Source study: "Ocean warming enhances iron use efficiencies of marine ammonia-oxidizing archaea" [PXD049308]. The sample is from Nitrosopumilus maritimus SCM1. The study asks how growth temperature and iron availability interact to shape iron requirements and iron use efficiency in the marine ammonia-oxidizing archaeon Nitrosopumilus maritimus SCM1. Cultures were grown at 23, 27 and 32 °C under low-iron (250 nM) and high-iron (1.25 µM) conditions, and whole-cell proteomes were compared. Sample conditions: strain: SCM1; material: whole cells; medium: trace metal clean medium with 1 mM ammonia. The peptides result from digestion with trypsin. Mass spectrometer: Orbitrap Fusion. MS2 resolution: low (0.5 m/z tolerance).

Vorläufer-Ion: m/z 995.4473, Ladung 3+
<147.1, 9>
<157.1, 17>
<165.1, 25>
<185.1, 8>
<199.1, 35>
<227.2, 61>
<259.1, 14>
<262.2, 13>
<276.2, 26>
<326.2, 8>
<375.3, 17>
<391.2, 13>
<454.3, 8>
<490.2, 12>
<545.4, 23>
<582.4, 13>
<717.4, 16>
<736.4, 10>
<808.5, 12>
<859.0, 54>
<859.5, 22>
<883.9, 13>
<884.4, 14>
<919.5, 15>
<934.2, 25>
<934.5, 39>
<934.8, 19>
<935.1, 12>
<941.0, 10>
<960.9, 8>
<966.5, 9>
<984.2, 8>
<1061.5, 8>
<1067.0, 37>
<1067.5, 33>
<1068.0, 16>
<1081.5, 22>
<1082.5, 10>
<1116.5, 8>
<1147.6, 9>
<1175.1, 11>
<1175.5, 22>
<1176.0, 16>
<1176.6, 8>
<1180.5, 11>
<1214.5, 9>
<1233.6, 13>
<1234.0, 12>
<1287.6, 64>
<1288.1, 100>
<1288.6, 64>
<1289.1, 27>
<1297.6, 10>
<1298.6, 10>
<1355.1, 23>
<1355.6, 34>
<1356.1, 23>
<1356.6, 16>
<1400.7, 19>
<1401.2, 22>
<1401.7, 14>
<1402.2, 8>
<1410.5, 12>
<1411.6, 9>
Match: ALPEPEVQKPEPTSADDVDDDMDDLDK 99%
Mods: none
Molecular formula: C124H194N30O53S
Monoisotopic mass: 2983.3128 Da
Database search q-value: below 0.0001
Measured neutral mass: 2983.320 Da
Order not fixed by the main ion series: A1-L2, P3-E4, P5-P10, P12-A15, D21-D23
Fragment annotation:
y1: 147.1
a2: 157.1
b2: 185.1
y2: 262.2
y3: 375.3
y4: 490.2
b10(2+): 545.4
y6 or b7: 736.4
y23(3+): 859.0
y16(2+): 883.9
y25(3+): 934.5
y8: 966.5
b20(2+): 1067.5
y9: 1081.5
y9+i: 1082.5
y10: 1180.5
y23(2+): 1287.6
b12-H2O: 1297.6
b12-H2O+i: 1298.6
y25(2+): 1400.7
y12: 1410.5
y12+i: 1411.6